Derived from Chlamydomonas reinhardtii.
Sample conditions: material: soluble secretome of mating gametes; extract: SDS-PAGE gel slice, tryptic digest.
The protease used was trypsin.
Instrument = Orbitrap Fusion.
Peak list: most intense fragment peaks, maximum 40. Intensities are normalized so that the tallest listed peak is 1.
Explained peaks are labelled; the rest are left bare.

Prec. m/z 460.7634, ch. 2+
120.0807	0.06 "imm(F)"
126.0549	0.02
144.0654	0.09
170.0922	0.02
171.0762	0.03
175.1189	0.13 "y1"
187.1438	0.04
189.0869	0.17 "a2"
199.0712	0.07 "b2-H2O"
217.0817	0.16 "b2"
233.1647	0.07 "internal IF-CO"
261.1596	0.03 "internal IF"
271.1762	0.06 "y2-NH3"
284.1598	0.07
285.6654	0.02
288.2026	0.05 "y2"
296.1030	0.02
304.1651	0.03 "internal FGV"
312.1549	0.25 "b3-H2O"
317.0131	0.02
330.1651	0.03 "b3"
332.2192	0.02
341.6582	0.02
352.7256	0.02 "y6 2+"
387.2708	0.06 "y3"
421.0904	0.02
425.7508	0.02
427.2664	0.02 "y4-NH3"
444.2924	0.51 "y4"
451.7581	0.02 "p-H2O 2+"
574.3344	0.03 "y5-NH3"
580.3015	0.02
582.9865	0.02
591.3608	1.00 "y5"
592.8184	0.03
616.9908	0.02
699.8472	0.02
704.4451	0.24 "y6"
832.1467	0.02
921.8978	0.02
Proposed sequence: DTIFGVLR
Reliability: very strong
Modifications: none | Calculated monoisotopic mass: 919.5127 Da | Share of listed intensity explained: 85% | Bonds covered: 6 of 7 | Order not fixed by the main ion series: D1-T2